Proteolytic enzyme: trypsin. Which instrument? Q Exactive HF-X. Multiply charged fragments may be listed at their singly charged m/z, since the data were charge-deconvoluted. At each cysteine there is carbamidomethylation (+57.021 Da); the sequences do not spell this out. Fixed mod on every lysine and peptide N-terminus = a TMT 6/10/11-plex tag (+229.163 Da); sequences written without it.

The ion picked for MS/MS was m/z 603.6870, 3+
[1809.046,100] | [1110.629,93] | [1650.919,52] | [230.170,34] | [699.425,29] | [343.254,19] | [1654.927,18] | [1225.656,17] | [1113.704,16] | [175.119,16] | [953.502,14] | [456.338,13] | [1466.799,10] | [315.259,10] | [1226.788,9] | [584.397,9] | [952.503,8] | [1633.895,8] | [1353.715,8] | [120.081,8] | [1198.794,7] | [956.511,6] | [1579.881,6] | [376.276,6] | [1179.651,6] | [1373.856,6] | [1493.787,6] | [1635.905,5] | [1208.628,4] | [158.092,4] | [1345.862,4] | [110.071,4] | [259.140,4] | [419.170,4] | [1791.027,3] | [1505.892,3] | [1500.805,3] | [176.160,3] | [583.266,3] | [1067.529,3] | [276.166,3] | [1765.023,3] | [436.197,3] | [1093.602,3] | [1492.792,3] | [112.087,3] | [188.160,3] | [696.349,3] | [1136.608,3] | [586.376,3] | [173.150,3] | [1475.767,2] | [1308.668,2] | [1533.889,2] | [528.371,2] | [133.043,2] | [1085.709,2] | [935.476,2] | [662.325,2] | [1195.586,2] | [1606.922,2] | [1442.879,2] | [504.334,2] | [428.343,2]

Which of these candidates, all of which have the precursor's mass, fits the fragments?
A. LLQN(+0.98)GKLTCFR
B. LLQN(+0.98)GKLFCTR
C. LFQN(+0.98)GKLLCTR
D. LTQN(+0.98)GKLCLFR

Option B. Count the b and y ions that match: 13 for A, 17 for B, 7 for C and 3 for D.

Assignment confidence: firm, 99%
Assignments:
  175.119 y(1)
  276.166 y(2)
  436.197 y(3)
  583.266 y(4)
  696.349 y(5)
  1110.629 y(7)
  1225.656 y(8)
  1353.715 y(9)
  1466.799 y(10)
  343.254 b(1)
  456.338 b(2)
  584.397 b(3)
  699.425 b(4)
  1113.704 b(6)
  1226.788 b(7)
  1373.856 b(8)
  1533.889 b(9)
  158.092 y(1)-NH3
  259.140 y(2)-NH3
  419.170 y(3)-NH3
  1093.602 y(7)-NH3
  1208.628 y(8)-NH3
  315.259 a(1)
  428.343 a(2)
  1085.709 a(6)
  1198.794 a(7)
  1345.862 a(8)
  1505.892 a(9)
  1809.046 precursor
  528.371 internal GKL
  112.087 Imm-R-NH3
  120.081 Imm-F
  133.043 Imm-C(cam)
  230.170 intact tag